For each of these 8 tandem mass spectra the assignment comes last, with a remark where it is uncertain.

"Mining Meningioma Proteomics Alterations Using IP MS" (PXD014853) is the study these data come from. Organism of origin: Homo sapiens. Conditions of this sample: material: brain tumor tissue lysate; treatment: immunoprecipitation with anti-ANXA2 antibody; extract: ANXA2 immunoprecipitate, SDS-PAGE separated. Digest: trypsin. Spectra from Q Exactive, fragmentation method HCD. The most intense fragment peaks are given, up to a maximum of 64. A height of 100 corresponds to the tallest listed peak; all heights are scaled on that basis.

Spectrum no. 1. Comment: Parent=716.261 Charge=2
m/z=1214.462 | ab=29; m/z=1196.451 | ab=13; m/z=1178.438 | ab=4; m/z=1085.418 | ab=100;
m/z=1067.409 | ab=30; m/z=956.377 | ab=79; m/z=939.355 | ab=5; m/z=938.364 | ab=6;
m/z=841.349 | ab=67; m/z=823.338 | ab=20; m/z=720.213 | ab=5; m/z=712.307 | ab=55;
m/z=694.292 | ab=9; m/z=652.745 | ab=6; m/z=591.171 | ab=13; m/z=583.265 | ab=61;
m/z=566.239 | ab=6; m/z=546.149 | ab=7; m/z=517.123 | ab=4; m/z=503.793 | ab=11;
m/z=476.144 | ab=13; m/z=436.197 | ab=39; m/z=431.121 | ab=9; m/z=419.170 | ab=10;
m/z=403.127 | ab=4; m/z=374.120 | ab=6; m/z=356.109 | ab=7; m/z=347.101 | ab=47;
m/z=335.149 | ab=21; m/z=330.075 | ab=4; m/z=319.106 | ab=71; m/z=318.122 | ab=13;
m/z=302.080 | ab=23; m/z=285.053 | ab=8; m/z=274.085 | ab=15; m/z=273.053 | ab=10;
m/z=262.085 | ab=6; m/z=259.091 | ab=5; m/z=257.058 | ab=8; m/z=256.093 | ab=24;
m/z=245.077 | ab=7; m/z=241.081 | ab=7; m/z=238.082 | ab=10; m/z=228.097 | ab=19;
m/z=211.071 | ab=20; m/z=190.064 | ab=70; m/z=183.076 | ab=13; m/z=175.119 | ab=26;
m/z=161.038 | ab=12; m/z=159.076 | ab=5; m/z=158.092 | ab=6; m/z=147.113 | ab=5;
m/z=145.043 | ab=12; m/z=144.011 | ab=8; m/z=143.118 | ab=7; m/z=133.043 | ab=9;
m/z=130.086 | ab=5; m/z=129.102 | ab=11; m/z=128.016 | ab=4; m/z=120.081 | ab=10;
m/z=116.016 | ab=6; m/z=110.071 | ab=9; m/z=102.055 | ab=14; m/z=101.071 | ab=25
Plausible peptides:
1) [Carbamidomethyl]-C[Carbamidomethyl]EEDEEFTC[Carbamidomethyl]R (75%)
Neutral mass: 1430.507 Da
Fragment ions: 175.119 [y1]; 335.149 [y2]; 436.197 [y3]; 583.265 [y4]; 712.307 [y5]; 841.349 [y6]; 956.377 [y7]; 1085.418 [y8]; 1214.462 [y9]; 347.101 [b2]; 476.144 [b3]; 591.171 [b4]; 720.213 [b5]; 158.092 [y1-NH3]; 318.122 [y2-NH3]; 419.170 [y3-NH3]; 566.239 [y4-NH3]; 694.292 [y5-H2O]; 823.338 [y6-H2O]; 938.364 [y7-H2O]; 939.355 [y7-NH3]; 1067.409 [y8-H2O]; 1196.451 [y9-H2O]; 190.064 [a1]; 319.106 [a2]; 241.081 [int(EE-H2O)]; 245.077 [int(ED)]; 259.091 [int(EE)]; 262.085 [int(TC[Carbamidomethyl])]; 356.109 [int(EED-H2O)]; 374.120 [int(EED)]; 102.055 [E immonium]; 120.081 [F immonium]; 133.043 [C(cam) immonium]

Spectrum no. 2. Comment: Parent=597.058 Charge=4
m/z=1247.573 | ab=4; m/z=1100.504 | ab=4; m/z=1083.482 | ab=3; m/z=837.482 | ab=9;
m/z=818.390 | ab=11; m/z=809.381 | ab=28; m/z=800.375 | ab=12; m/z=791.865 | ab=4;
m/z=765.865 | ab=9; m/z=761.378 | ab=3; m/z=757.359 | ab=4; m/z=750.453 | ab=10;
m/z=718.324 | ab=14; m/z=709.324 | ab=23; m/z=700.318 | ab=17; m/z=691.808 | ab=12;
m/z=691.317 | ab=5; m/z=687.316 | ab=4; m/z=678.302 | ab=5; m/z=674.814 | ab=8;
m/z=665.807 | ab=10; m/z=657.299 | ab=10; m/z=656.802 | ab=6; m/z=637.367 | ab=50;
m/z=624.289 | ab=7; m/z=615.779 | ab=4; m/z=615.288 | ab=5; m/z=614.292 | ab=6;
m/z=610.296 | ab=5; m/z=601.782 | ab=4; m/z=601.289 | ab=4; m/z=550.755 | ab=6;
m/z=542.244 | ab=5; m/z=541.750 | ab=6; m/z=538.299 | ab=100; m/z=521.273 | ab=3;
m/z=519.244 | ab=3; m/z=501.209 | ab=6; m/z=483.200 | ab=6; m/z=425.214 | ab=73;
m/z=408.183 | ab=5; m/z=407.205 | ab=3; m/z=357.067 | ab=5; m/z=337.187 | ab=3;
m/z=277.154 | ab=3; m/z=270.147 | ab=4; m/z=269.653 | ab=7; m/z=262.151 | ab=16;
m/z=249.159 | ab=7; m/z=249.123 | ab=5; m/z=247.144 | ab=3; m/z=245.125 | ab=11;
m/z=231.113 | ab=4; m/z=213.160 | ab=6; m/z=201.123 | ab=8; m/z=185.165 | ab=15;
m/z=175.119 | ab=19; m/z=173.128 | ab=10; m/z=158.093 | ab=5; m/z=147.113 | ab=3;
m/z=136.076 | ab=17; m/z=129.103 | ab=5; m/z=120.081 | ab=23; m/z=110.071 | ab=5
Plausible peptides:
1) EFSHLGKED[Carbamidomethyl]FTSLSLVLYSR (30%)
2) EFSHLGKE[Carbamidomethyl]DFTSLSLVLYSR (30%)
3) EFSHLGK[Carbamidomethyl]EDFTSLSLVLYSR (15%)
The site of the modification is ambiguous.
Neutral mass: 2384.203 Da
Fragment ions (top candidate): 175.119 [y1]; 262.151 [y2]; 425.214 [y3]; 538.299 [y4]; 269.653 [y4 2+]; 637.367 [y5]; 750.453 [y6]; 837.482 [y7]; 501.209 [b4]; 614.292 [b5]; 1100.504 [b9]; 550.755 [b9 2+]; 1247.573 [b10]; 624.289 [b10 2+]; 674.814 [b11 2+]; 718.324 [b12 2+]; 818.390 [b14 2+]; 158.093 [y1-NH3]; 245.125 [y2-NH3]; 407.205 [y3-H2O]; 408.183 [y3-NH3]; 521.273 [y4-NH3]; 483.200 [b4-H2O]; 1083.482 [b9-NH3]; 541.750 [b9-H2O 2+]; 542.244 [b9-NH3 2+]; 615.288 [b10-H2O 2+]; 615.779 [b10-NH3 2+]; 665.807 [b11-H2O 2+]; 709.324 [b12-H2O 2+]; 765.865 [b13-H2O 2+]; 809.381 [b14-H2O 2+]; 249.123 [a2]; 173.128 [int(SL-CO)]; 185.165 [int(LV-CO)]; 201.123 [int(SL)]; 213.160 [int(LV)]; 249.159 [int(LY-CO)]; 277.154 [int(LY)]; 110.071 [H immonium]; 120.081 [F immonium]; 136.076 [Y immonium]

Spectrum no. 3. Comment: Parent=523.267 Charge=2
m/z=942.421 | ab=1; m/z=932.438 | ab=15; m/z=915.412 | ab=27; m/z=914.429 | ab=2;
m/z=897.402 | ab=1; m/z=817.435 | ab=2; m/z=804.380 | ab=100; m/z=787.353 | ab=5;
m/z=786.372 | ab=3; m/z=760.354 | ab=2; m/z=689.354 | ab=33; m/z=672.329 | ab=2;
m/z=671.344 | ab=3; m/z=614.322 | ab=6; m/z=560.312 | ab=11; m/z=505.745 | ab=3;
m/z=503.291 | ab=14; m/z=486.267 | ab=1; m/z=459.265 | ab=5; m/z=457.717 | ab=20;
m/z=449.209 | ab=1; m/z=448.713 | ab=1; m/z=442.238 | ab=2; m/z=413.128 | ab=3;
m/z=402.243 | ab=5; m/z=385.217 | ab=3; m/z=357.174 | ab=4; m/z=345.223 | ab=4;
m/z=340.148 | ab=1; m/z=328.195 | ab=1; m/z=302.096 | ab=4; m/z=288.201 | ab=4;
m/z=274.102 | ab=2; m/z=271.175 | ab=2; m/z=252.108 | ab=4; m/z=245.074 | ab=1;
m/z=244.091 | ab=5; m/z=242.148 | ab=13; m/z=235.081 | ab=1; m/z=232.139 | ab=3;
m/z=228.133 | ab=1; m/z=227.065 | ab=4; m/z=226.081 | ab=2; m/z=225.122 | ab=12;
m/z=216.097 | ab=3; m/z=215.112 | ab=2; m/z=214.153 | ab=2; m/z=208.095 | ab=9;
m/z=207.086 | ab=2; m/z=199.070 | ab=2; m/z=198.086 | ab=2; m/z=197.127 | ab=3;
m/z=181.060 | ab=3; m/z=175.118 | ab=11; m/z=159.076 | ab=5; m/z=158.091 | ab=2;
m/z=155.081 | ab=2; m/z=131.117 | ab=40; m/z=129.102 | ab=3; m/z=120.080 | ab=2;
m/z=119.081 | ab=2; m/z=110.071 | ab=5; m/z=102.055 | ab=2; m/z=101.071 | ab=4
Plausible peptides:
1) LQDE[Carbamidomethyl]TNLR (75%)
Neutral mass: 1044.519 Da
Fragment ions: 175.118 [y1]; 288.201 [y2]; 402.243 [y3]; 503.291 [y4]; 689.354 [y5]; 804.380 [y6]; 932.438 [y7]; 242.148 [b2]; 357.174 [b3]; 158.091 [y1-NH3]; 271.175 [y2-NH3]; 385.217 [y3-NH3]; 486.267 [y4-NH3]; 671.344 [y5-H2O]; 672.329 [y5-NH3]; 786.372 [y6-H2O]; 787.353 [y6-NH3]; 914.429 [y7-H2O]; 915.412 [y7-NH3]; 457.717 [y7-H2O 2+]; 225.122 [b2-NH3]; 340.148 [b3-NH3]; 214.153 [a2]; 198.086 [int(TN-H2O)]; 216.097 [int(TN)]; 228.133 [int(NL)]; 244.091 [int(QD)]; 274.102 [int(DE[Carbamidomethyl]-CO)]; 302.096 [int(DE[Carbamidomethyl])]; 101.071 [Q immonium]

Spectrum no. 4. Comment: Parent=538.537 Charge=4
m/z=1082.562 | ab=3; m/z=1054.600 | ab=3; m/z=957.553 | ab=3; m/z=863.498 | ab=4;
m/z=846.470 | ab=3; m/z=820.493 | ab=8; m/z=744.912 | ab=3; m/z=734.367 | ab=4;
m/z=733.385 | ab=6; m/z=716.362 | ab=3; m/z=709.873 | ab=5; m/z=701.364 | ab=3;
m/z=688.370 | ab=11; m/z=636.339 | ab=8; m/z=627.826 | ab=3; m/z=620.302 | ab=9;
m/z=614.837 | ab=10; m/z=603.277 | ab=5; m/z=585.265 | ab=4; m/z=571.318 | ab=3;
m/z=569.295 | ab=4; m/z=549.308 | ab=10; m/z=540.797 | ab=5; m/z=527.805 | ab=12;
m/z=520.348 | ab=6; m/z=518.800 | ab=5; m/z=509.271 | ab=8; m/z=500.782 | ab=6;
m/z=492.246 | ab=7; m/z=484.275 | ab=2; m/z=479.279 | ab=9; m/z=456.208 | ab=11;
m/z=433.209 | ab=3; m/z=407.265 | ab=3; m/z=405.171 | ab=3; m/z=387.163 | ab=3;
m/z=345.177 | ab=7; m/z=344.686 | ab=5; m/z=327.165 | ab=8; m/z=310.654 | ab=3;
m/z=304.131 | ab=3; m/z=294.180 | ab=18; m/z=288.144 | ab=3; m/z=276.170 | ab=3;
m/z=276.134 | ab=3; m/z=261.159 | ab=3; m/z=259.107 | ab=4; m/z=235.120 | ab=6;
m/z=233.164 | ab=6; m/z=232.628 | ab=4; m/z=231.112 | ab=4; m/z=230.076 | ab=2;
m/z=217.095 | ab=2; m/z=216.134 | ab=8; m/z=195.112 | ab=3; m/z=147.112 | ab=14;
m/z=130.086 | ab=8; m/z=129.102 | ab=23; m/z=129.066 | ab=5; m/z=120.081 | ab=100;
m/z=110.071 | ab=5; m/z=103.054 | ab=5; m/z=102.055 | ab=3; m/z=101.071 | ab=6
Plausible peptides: unidentified
Neutral mass: 2150.119 Da

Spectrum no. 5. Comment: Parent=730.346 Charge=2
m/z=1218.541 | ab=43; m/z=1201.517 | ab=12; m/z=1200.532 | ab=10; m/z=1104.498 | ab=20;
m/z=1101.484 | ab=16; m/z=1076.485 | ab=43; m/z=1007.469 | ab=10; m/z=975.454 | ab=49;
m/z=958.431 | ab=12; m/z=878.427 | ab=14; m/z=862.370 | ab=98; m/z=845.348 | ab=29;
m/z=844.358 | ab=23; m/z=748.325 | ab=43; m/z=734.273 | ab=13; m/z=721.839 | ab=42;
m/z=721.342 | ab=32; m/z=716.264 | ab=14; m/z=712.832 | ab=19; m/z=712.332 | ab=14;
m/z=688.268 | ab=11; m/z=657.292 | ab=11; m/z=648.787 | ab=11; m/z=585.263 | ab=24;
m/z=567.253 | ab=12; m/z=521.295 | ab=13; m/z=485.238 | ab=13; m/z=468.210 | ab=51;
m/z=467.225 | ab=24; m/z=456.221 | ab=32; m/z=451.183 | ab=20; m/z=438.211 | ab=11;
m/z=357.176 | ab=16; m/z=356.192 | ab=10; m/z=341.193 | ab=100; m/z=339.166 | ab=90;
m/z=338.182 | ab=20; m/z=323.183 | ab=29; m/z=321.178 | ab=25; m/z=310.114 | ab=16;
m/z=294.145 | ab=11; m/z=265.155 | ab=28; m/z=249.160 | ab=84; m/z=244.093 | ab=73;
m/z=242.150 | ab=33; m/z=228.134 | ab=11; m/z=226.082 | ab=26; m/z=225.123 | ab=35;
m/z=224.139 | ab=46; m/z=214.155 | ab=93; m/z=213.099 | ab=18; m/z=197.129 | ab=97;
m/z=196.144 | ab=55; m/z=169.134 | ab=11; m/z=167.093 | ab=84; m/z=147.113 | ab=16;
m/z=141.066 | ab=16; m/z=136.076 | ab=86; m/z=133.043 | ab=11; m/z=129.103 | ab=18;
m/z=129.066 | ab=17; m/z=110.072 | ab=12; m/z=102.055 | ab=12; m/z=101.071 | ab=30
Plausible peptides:
1) QLNEINYEDH[Carbamidomethyl]K (75%)
Neutral mass: 1458.677 Da
Fragment ions: 147.113 [y1]; 341.193 [y2]; 456.221 [y3]; 585.263 [y4]; 748.325 [y5]; 862.370 [y6]; 975.454 [y7]; 1104.498 [y8]; 1218.541 [y9]; 242.150 [b2]; 356.192 [b3]; 485.238 [b4]; 657.292 [b10 2+]; 129.103 [y1-H2O]; 323.183 [y2-H2O]; 438.211 [y3-H2O]; 567.253 [y4-H2O]; 844.358 [y6-H2O]; 845.348 [y6-NH3]; 958.431 [y7-NH3]; 1200.532 [y9-H2O]; 1201.517 [y9-NH3]; 224.139 [b2-H2O]; 225.123 [b2-NH3]; 338.182 [b3-H2O]; 339.166 [b3-NH3]; 467.225 [b4-H2O]; 468.210 [b4-NH3]; 1101.484 [b9-H2O]; 101.071 [a1]; 214.155 [a2]; 721.342 [parent-H2O 2+]; 226.082 [int(NE-H2O)]; 228.134 [int(LN)]; 244.093 [int(NE)]; 310.114 [int(DH[Carbamidomethyl])]; 357.176 [int(LNE)]; 102.055 [E immonium]; 110.072 [H immonium]; 136.076 [Y immonium]; 721.839 [parent-H2O 2+ iso1]

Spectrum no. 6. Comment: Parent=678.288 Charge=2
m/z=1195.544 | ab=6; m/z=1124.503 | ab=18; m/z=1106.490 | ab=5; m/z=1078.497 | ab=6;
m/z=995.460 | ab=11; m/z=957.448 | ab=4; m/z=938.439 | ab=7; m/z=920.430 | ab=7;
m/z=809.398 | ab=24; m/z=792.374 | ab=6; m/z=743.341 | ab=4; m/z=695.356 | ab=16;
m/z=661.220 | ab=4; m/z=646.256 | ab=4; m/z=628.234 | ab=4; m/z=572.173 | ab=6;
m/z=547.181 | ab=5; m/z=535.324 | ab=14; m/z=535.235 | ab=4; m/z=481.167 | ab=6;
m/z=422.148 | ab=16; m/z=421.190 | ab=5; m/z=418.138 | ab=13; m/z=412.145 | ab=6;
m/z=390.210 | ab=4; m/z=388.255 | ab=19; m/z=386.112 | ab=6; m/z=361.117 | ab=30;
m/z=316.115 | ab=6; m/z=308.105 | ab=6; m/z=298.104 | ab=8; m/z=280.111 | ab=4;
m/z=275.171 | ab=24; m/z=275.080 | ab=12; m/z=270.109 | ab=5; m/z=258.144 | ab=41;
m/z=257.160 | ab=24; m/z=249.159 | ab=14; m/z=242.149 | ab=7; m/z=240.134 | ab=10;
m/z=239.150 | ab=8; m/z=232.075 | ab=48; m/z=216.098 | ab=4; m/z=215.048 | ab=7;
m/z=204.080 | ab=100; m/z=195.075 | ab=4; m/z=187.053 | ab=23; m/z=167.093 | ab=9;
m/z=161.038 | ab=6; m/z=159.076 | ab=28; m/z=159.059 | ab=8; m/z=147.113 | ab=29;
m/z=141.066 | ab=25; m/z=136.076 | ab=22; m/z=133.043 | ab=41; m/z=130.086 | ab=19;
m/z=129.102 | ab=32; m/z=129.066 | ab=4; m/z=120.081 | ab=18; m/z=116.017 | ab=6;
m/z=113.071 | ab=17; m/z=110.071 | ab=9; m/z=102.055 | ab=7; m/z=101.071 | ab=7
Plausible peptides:
1) C[Carbamidomethyl]AE[Carbamidomethyl]ENC[Carbamidomethyl]FIQK (70%)
2) C[Carbamidomethyl]AEE[Carbamidomethyl]NC[Carbamidomethyl]FIQK (5%)
The site of the modification is ambiguous.
Neutral mass: 1354.561 Da
Fragment ions (top candidate): 147.113 [y1]; 275.171 [y2]; 388.255 [y3]; 535.324 [y4]; 695.356 [y5]; 809.398 [y6]; 938.439 [y7]; 1124.503 [y8]; 1195.544 [y9]; 232.075 [b2]; 418.138 [b3]; 547.181 [b4]; 661.220 [b5]; 129.102 [y1-H2O]; 130.086 [y1-NH3]; 257.160 [y2-H2O]; 258.144 [y2-NH3]; 792.374 [y6-NH3]; 920.430 [y7-H2O]; 1106.490 [y8-H2O]; 133.043 [a1]; 204.080 [a2]; 242.149 [int(IQ)]; 275.080 [int(NC[Carbamidomethyl])]; 280.111 [int(C[Carbamidomethyl]F-CO)]; 298.104 [int(E[Carbamidomethyl]E-H2O)]; 308.105 [int(C[Carbamidomethyl]F)]; 316.115 [int(E[Carbamidomethyl]E)]; 421.190 [int(C[Carbamidomethyl]FI)]; 422.148 [int(NC[Carbamidomethyl]F)]; 535.235 [int(NC[Carbamidomethyl]FI)]; 101.071 [Q immonium]; 102.055 [E immonium]; 120.081 [F immonium]

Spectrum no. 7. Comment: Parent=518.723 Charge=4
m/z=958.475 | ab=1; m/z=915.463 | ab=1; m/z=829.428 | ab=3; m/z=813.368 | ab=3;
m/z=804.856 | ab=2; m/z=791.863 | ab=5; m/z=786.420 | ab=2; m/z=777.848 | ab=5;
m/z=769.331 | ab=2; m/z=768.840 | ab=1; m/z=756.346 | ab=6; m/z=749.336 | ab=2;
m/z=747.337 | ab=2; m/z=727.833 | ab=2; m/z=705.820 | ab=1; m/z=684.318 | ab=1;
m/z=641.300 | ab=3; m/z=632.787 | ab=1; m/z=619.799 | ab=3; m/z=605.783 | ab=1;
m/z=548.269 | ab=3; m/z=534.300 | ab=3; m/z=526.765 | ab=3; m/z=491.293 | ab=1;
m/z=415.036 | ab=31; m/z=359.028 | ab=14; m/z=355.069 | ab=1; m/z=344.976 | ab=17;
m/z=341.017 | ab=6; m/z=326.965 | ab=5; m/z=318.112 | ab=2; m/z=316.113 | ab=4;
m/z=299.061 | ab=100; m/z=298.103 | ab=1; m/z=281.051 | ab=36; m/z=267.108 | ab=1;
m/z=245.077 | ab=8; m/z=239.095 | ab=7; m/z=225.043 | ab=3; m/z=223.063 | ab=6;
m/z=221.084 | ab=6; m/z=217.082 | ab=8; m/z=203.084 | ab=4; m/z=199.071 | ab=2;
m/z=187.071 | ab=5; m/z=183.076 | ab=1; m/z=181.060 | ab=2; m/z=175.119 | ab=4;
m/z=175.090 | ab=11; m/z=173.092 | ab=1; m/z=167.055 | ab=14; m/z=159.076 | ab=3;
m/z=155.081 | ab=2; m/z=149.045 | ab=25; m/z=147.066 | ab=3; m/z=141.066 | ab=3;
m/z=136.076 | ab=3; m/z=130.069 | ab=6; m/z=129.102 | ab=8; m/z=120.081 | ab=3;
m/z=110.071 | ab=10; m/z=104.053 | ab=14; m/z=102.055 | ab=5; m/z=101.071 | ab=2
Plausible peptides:
1) MADEAGSEADHEGTHSTK[Carbamyl]R (65%)
Neutral mass: 2070.863 Da
Fragment ions: 175.119 [y1]; 534.300 [y4]; 829.428 [y7]; 958.475 [y8]; 548.269 [y9 2+]; 605.783 [y10 2+]; 641.300 [y11 2+]; 705.820 [y12 2+]; 749.336 [y13 2+]; 777.848 [y14 2+]; 813.368 [y15 2+]; 203.084 [b2]; 318.112 [b3]; 632.787 [y11-NH3 2+]; 768.840 [y14-H2O 2+]; 769.331 [y14-NH3 2+]; 804.856 [y15-NH3 2+]; 175.090 [a2]; 102.055 [E immonium]; 104.053 [M immonium]; 110.071 [H immonium]

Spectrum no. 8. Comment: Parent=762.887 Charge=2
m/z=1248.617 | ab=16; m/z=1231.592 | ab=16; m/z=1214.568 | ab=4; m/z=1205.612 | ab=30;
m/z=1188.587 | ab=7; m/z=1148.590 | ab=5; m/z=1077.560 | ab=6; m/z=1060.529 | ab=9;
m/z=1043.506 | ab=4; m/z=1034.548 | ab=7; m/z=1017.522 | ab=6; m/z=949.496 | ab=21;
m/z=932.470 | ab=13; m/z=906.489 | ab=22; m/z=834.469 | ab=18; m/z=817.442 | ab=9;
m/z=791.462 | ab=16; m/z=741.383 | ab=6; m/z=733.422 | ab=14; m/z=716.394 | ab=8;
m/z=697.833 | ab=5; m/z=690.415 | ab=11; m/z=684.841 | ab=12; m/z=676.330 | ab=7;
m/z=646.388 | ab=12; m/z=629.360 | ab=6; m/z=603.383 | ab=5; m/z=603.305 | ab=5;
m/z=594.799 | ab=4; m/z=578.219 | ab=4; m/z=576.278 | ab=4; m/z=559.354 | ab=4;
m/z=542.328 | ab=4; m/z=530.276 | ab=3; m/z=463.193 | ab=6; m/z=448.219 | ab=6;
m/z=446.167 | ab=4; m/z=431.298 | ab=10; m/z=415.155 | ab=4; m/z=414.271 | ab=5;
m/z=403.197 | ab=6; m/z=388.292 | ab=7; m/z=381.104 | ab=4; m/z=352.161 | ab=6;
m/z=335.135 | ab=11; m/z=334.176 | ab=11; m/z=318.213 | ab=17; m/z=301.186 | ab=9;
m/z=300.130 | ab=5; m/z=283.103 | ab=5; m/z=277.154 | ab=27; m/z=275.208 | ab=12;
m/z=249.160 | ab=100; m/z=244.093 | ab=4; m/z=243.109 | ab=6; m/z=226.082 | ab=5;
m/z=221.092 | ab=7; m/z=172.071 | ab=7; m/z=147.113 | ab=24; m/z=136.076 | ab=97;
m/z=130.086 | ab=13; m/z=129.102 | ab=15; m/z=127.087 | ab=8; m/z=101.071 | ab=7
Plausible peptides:
1) IYGNQDTSSQLK[Carbamyl]K (90%)
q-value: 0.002 | Neutral mass: 1523.759 Da | Residues the ladder does not order: I1-Y2
Fragment ions: 147.113 [y1]; 318.213 [y2]; 431.298 [y3]; 559.354 [y4]; 646.388 [y5]; 733.422 [y6]; 834.469 [y7]; 949.496 [y8]; 1077.560 [y9]; 1248.617 [y11]; 277.154 [b2]; 334.176 [b3]; 448.219 [b4]; 576.278 [b5]; 129.102 [y1-H2O]; 130.086 [y1-NH3]; 301.186 [y2-NH3]; 414.271 [y3-NH3]; 542.328 [y4-NH3]; 629.360 [y5-NH3]; 716.394 [y6-NH3]; 817.442 [y7-NH3]; 932.470 [y8-NH3]; 1060.529 [y9-NH3]; 530.276 [y9-H2O 2+]; 1231.592 [y11-NH3]; 697.833 [y12-NH3 2+]; 249.160 [a2]; 172.071 [int(GN)]; 221.092 [int(YG)]; 243.109 [int(NQ)]; 244.093 [int(QD)]; 300.130 [int(GNQ)]; 335.135 [int(YGN)]; 415.155 [int(GNQD)]; 463.193 [int(YGNQ)]; 101.071 [Q immonium]; 136.076 [Y immonium]